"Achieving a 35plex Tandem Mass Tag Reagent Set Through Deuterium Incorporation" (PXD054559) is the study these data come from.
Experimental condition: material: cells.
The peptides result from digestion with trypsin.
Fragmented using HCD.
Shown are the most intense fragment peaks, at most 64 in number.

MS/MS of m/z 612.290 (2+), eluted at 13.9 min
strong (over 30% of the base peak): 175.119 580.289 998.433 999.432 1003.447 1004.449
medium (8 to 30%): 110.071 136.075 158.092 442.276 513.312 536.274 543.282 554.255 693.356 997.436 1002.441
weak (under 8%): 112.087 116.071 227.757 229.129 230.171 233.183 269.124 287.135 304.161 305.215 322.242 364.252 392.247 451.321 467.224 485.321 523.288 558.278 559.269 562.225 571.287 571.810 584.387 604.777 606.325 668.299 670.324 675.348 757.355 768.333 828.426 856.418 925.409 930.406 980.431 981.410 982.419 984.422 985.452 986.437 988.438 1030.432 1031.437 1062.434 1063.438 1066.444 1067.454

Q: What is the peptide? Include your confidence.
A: (+304.21)-SMM(+15.99)SYER, high

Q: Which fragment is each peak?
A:
580.289: precursor-64^2
175.119: y1
136.075: imm(Y)
693.356: b4-64
158.092: y1-17
554.255: y4
523.288: b2
392.247: b1
467.224: y3
606.325: b3-64
305.215: whole tag
287.135: y2-17
856.418: b5-64
364.252: a1
757.355: b4
112.087: imm(R-17)
768.333: y6-64
1031.437: b6-18
304.161: y2
670.324: b3

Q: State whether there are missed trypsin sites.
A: No site was missed.